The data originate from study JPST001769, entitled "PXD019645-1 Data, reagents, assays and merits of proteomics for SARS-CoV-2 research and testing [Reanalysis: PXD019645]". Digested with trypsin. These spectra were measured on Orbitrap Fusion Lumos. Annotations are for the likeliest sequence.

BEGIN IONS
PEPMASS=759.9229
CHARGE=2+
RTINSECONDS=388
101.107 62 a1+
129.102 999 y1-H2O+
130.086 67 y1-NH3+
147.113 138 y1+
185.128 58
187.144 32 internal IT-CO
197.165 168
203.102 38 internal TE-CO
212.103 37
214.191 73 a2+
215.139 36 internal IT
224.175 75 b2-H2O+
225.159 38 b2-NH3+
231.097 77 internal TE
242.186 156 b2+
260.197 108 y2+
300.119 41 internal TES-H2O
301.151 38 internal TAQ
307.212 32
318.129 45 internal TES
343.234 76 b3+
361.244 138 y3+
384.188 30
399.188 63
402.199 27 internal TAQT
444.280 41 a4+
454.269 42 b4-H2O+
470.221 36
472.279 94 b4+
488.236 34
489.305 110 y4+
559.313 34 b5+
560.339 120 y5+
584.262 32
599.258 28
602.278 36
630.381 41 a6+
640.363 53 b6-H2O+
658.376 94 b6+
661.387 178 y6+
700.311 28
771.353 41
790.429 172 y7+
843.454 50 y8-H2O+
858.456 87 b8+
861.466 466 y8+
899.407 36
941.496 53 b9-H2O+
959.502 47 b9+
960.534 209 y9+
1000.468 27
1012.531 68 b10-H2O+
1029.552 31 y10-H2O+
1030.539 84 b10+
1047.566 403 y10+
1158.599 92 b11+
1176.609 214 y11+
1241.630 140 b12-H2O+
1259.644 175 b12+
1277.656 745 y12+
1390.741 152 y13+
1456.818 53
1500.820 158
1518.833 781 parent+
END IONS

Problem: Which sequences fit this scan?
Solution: KITESVAETAQTIK
Chance of being right: 0.99

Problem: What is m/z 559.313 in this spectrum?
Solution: The ion at m/z 559.313 is b5+, corresponding to the first 5 residues (KITES), charge 1+.

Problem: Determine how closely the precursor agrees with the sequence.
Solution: Calculated m/z 759.9223 implies an error of +0.8 ppm.

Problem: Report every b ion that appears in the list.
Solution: b2, b3, b4, b5, b6, b8, b9, b10, b11 and b12.